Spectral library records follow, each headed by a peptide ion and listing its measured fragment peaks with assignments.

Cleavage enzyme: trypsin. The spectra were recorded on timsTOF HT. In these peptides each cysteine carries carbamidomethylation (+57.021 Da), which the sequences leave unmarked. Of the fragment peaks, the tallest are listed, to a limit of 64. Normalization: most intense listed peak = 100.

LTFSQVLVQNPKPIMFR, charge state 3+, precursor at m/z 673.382
<peaks>
315.165 8.1 <internal SQV>
344.203 5.9 <b3-H2O+>
363.166 4.9 <internal FSQ>
427.158 5.7
428.253 8.0 <internal SQVL>
462.233 9.1 <internal FSQV>
531.289 6.6
547.309 5.1
556.805 9.2
563.276 3.9
575.318 5.9
594.263 4.2
611.286 4.6
612.286 6.6
628.007 4.6
628.343 14.2
658.358 4.2 <b6-H2O+>
663.358 23.6
663.364 23.1 <y5+>
668.036 6.1
675.366 4.9
721.421 35.9 <y12++>
741.426 6.3
776.938 6.7 <y13-NH3++>
785.447 21.4 <y13++>
806.358 6.0
828.966 33.2 <y14++>
888.517 37.5 <b8+>
899.458 4.9
902.511 26.8 <y15++>
904.495 6.5
1002.558 18.9 <y8+>
1113.596 8.4 <b10-NH3+>
1130.604 8.3
1130.615 41.0 <b10+>
1133.605 4.7
1229.682 41.7 <y10+>
1229.695 5.5
1342.765 100.0 <y11+>
1441.847 55.0 <y12+>
1551.877 8.5
1552.891 14.0
1569.894 46.2 <y13+>
1569.901 60.3
1638.916 10.8 <y14-H2O+>
1657.931 29.5
1786.964 8.9 <y15-NH3+>
1804.000 72.8 <y15+>
1804.007 63.1
1905.046 23.9 <y16+>
1916.063 6.2
</peaks>
How sure: 99%

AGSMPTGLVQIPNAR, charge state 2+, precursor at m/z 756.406
<peaks>
341.222 3.1
347.136 2.5 <b4+>
347.154 2.5
457.252 44.7 <y4+>
458.264 3.2
531.534 2.9
570.339 13.1 <y5+>
602.258 2.8 <b7+>
649.512 2.4
697.387 17.2
698.381 10.6 <y6+>
711.438 2.8
713.859 2.4
715.347 4.1 <b8+>
747.404 4.6 <prec-H2O++>
747.903 6.0 <prec-NH3++>
796.406 2.4 <b9-H2O+>
797.461 12.2 <y7+>
797.474 4.7
814.425 6.0 <b9+>
942.456 4.6 <b10+>
967.571 4.0 <y9+>
1055.540 5.2
1055.557 7.0 <b11+>
1069.613 3.8
1147.655 6.4 <y11-H2O+>
1165.670 100.0 <y11+>
1166.656 3.9
1296.713 6.4 <y12+>
1475.817 4.1
1511.804 64.1 <prec+>
</peaks>
How sure: 99%